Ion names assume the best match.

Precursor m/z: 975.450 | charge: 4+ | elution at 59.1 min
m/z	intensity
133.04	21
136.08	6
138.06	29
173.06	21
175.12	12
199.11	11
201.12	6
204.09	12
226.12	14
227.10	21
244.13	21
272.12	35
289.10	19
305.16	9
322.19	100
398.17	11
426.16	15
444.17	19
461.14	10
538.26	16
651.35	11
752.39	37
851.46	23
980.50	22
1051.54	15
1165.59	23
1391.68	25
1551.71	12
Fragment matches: 133.04 [imm(C(cam))], 173.06 [b2], 175.12 [y1], 199.11 [int PE-CO], 201.12 [int VT], 227.10 [int PE], 244.13 [a3], 272.12 [b3], 289.10 [int C(+57.02)Q], 305.16 [y2-NH3], 322.19 [y2], 426.16 [b5-H2O], 444.17 [b5], 461.14 [int C(+57.02)QGD], 538.26 [y4], 651.35 [y5], 752.39 [y6], 851.46 [y7], 980.50 [y8], 1051.54 [y9], 1165.59 [y10], 1391.68 [y12], 1551.71 [y13]
Ranked matches:
  DGVGDVC(+57.02)QGDFDADKVVDKIDVC(+57.02)PENAEVTLTDFR | 90%
Modifications: carbamidomethylation on C7 and carbamidomethylation on C23; Molecular formula: C164H256N44O62S2; Calculated monoisotopic mass: 3897.7673 Da; Explained intensity: 88%; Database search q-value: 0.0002; Protein match: Cartilage oligomeric matrix protein (COMP, F6U3D3)

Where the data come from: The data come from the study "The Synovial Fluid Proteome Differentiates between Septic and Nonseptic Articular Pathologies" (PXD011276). Sample source (organism): Equus caballus. Conditions of this sample: material: synovial fluid; health: osteoarthritis; extract: ProteoMiner low-abundance protein enrichment, on-bead tryptic digest. enzyme=trypsin. Spectrometer: Q Exactive.